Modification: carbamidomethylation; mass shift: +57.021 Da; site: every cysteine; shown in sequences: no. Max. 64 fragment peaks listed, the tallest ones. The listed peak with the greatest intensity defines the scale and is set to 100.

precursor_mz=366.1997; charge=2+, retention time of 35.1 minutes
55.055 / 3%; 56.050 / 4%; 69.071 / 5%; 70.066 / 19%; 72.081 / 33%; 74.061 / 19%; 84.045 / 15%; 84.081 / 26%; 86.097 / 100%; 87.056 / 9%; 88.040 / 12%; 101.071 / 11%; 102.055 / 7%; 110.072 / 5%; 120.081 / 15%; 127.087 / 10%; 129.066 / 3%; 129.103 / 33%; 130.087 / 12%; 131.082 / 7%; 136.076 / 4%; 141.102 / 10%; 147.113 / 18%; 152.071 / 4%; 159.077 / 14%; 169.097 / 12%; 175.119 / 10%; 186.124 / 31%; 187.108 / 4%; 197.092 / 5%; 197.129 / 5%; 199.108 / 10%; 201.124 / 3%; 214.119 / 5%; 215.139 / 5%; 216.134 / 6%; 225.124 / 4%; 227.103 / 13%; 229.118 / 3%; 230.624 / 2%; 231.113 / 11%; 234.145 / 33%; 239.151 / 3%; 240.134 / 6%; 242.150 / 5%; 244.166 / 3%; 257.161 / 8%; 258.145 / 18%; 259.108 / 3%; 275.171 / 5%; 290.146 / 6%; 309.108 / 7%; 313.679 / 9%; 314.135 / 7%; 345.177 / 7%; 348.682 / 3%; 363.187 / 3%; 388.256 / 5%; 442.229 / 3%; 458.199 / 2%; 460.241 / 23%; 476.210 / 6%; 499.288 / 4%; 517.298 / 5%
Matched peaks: P immonium at 70.066, a(1) at 74.061, E-H2O immonium at 84.045, K-NH3 immonium at 84.081, L/I immonium at 86.097, E immonium at 102.055, y(1)-H2O at 129.103, y(1)-NH3 at 130.087, a(2) at 131.082, y(1) at 147.113, b(2) at 159.077, y(2)-H2O at 216.134, y(4)++ at 230.624, y(2) at 234.145, a(3) at 244.166, int(PES) at 314.135, y(3)-H2O at 345.177, y(3) at 363.187, y(4)-H2O at 442.229, y(4) at 460.241
Possible peptides:
* TGIPESK	0.99
Theoretical neutral mass: 730.3861 Da; Precursor error: -1.7 ppm; Bonds covered: 5 of 6; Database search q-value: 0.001; Source protein: Probable malate:quinone oxidoreductase 2 (mqo2, P65424)

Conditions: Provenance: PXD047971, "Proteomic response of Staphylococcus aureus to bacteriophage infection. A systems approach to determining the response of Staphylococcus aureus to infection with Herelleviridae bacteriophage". Source species: Staphylococcus aureus. Conditions of this sample: strain: SA191REV (sequence type 239); material: cells; medium: LB. Enzyme: trypsin. The mass spectrometer used for acquisition was Q Exactive HF.